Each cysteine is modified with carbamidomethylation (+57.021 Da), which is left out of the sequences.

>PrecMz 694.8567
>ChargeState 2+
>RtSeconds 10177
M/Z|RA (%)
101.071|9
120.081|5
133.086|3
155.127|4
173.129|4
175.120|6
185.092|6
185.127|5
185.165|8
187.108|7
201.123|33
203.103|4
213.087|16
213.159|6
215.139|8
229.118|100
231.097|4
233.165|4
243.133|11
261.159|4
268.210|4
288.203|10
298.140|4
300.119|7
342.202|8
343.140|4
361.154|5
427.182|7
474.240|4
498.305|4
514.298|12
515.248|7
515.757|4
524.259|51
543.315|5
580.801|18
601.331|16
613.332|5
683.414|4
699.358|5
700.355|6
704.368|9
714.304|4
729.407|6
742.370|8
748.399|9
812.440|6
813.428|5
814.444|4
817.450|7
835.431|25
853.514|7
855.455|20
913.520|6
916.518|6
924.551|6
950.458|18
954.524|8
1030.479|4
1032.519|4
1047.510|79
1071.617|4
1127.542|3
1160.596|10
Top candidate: VELPDSFSPELR
Assignment confidence: 99%
Runners-up: none found
Molecular formula: C62H97N15O21
Bonds covered: 9 of 11
Protein match: Beta-adrenergic receptor kinase 1 (GRK2, P25098)
Protein's organism: Homo sapiens
Residues the ladder does not order: V1-E2, P9-E10
Peak identities: y1 (175.120), y2 (288.203), y4 (514.298), y5 (601.331), y6 (748.399), y7 (835.431), y8 (950.458), y9 (1047.510), y9++ (524.259), y10 (1160.596), y10++ (580.801), b2 (229.118), b3 (342.202), y9-NH3 (1030.479), a2 (201.123), internal SP (185.092), internal PD (213.087), internal EL-CO (215.139), internal EL (243.133), internal PDS (300.119), Imm-F (120.081)

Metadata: Sample: Homo sapiens. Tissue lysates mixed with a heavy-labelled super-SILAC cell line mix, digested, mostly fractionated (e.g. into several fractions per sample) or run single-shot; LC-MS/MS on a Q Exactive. These are HCD spectra.